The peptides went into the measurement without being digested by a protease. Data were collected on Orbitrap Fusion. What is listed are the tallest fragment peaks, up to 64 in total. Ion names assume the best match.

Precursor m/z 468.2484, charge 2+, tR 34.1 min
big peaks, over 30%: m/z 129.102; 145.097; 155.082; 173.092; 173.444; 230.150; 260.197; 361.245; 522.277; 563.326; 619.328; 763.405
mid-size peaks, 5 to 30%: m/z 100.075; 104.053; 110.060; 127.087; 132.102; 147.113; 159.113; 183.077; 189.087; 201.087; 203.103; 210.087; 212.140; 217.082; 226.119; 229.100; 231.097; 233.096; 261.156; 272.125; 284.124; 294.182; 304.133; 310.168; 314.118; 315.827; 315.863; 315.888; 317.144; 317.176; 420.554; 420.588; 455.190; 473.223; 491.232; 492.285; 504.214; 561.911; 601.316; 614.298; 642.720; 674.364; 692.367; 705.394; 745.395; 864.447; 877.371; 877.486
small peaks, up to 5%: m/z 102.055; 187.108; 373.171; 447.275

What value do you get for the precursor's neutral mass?
The m/z less the proton mass (1.00728), all multiplied by 2, is 934.482 Da.

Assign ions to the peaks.
  132.102 y1
  260.197 y2
  361.245 y3
  492.285 y4
  563.326 y5
  692.367 y6
  763.405 y7
  864.447 y8
  173.092 b2
  373.171 b4
  745.395 y7-H2O
  155.082 b2-H2O
  226.119 b3-H2O
  145.097 a2
  272.125 int(AEA)
  304.133 int(AMT)
  102.055 immonium E
  104.053 immonium M

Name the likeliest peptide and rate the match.
ATAEAMTKL (confidence 0.99)

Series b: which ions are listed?
b2 and b4.

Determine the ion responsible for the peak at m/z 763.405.
The annotation at m/z 763.405 is y7, which stands for the last 7 residues (AEAMTKL), charge 1+.